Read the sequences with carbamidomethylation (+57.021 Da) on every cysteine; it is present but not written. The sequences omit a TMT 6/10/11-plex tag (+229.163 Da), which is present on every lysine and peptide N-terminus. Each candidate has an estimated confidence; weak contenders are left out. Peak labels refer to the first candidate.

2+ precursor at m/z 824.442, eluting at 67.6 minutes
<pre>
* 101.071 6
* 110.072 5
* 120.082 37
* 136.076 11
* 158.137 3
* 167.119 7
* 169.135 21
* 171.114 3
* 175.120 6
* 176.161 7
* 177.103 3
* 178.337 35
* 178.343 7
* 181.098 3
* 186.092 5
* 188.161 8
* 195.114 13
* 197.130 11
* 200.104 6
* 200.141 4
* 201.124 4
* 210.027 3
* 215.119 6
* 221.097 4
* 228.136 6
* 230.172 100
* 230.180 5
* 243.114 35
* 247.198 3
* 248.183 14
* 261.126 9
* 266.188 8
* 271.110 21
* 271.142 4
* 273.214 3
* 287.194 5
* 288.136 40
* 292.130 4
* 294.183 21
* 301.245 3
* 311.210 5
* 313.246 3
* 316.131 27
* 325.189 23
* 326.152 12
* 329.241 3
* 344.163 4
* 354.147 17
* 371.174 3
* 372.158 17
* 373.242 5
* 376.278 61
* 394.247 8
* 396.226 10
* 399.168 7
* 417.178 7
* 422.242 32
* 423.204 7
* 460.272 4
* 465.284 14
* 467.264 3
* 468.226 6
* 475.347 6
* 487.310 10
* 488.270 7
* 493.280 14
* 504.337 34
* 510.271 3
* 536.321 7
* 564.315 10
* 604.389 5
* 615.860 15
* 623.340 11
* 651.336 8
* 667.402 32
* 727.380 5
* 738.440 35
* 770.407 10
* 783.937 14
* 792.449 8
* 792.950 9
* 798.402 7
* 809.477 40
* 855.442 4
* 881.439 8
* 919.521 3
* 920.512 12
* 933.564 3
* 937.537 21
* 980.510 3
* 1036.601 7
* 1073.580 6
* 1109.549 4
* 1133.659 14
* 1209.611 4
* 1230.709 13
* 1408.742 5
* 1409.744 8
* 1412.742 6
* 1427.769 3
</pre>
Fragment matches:
120.082  imm. F
136.076  imm. Y
230.172  intact tag
287.194  b(1)
373.242  a(2)
376.278  y(1)
460.272  a(3)
475.347  y(2)
488.270  b(3)
604.389  y(3)
623.340  a(4)
651.336  b(4)
770.407  a(5)
792.449  precursor-CH4SO++
792.950  precursor-CH4SO++ isotope
798.402  b(5)
881.439  b(6)-CH4SO
933.564  y(6)-CH4SO
980.510  b(7)-CH4SO
1109.549  b(8)-CH4SO
Peptide call: GNSYFM(+15.99)VEVK
Confidence: 0.90
Formula: C69[13C]8H120N14[15N]2O21S; Calculated monoisotopic mass: 1646.8744 Da; Bond coverage: 7 of 9; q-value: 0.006; Source protein: Beta-Ala-His dipeptidase (CNDP1, Q96KN2); Organism: Homo sapiens; Neutral mass: 1646.869 Da; Residues the ladder does not order: N2-S3, M6-V7

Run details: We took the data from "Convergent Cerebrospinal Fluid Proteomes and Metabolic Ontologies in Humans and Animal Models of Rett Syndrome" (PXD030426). Organisms in this study: Homo sapiens and Rattus norvegicus. The digesting enzyme was trypsin. Tandem mass spectra were obtained on Orbitrap Fusion Lumos by means of HCD fragmentation.